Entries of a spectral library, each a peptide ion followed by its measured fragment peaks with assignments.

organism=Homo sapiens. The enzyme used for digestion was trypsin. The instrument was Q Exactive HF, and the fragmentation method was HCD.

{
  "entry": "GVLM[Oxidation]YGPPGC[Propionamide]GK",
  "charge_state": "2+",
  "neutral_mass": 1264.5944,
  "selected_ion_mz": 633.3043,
  "productMz": [56.050,60.045,69.071,70.066,72.081,74.061,84.045,84.081,86.097,87.056,88.040,101.071,102.055,104.053,110.072,120.081,127.086,129.102,130.087,136.076,143.118,147.113,157.097,159.113,175.086,175.119,180.102,183.113,185.092,185.165,187.107,191.117,197.129,199.180,201.124,204.134,207.113,213.088,213.160,215.138,218.150,219.077,226.118,227.175,228.134,229.117,233.164,240.170,244.099,244.165,245.078,258.146,260.197,261.128,261.160,270.181,283.112,339.204,378.184,532.254,560.296,629.307,686.325,849.391],
  "height": [4,3,2,27,23,4,7,19,100,4,2,5,6,2,9,10,3,18,4,8,2,7,4,9,2,8,5,2,4,3,6,2,3,9,5,3,2,2,3,2,3,3,2,4,2,6,2,2,2,3,2,2,2,4,2,6,2,2,2,2,2,10,5,3],
  "ion": ["","","","immonium P","immonium V","","","immonium K-NH3","immonium L/I","","","","","immonium M","","","","a2","y1-NH3","immonium Y","","y1","b2","","","","","","","VL-CO internal","y2-NH3","","","","","y2","","","VL internal","","","","","","","","","","","","","","","LM[Oxidation] internal","","b3","","","y3","y5","","y6","y7","y8"]
}
ID confidence: high